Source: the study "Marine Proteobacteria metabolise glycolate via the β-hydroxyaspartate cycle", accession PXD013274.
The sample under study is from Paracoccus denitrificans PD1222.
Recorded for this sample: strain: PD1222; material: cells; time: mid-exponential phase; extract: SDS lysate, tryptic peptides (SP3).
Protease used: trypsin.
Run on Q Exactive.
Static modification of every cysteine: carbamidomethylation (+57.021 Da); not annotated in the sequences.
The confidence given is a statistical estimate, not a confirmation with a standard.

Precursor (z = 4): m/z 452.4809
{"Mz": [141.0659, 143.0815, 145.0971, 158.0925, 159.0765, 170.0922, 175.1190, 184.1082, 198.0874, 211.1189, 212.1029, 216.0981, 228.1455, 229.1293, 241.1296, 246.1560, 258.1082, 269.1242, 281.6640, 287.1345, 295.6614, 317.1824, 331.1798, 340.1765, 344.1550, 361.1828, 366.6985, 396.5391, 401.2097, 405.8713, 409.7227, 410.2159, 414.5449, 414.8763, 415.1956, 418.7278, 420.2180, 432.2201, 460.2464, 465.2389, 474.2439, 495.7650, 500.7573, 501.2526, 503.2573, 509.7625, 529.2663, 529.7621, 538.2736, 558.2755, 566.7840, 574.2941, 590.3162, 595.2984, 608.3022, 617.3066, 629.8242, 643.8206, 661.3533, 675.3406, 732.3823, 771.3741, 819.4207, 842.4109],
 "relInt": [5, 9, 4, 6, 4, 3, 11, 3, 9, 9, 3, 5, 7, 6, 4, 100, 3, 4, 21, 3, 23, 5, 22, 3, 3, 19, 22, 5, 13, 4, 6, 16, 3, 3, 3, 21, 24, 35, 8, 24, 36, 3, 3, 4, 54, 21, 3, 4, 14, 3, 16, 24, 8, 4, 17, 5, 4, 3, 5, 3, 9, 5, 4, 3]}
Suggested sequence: ARPAGHAASQAGGTAAADAR
How sure: 0.99
Modified residues: none
Chemical formula: C72H119N29O26
Calculated mass: 1805.8881 Da
Error: +3.5 ppm
Share of listed intensity explained: 82%
Backbone bonds with an ion: 15 of 19
Source protein: Uncharacterized 9.3 kDa protein in nqo2 3'region (P29907)
Protein positions: 2-21
Organism: Paracoccus denitrificans
Precursor neutral mass: 1805.894 Da
Ion assignments: int AS-H2O = 141.0659 | int AA = 143.0815 | y1-NH3 = 158.0925 | int AS = 159.0765 | y1 = 175.1190 | int SQ-H2O = 198.0874 | b2-NH3 = 211.1189 | int SQ = 216.0981 | b2 = 228.1455 | y2-NH3 = 229.1293 | y2 = 246.1560 | int AAD = 258.1082 | int ASQ-H2O = 269.1242 | int ASQ = 287.1345 | b6++ = 295.6614 | b7++ = 331.1798 | b11+++ = 340.1765 | y3-NH3 = 344.1550 | y3 = 361.1828 | b8++ = 366.6985 | b9-H2O++ = 401.2097 | b9++ = 410.2159 | y4-NH3 = 415.1956 | y4 = 432.2201 | b10-H2O++ = 465.2389 | b10++ = 474.2439 | b11-H2O++ = 500.7573 | b11-NH3++ = 501.2526 | y5 = 503.2573 | b11++ = 509.7625 | b12-H2O++ = 529.2663 | b12-NH3++ = 529.7621 | b12++ = 538.2736 | b13-NH3++ = 558.2755 | b13++ = 566.7840 | y6 = 574.2941 | b6 = 590.3162 | b14-H2O++ = 608.3022 | b14++ = 617.3066 | b15-H2O++ = 643.8206 | b7 = 661.3533 | y7 = 675.3406 | y9-H2O = 771.3741 | b9 = 819.4207 | y10-H2O = 842.4109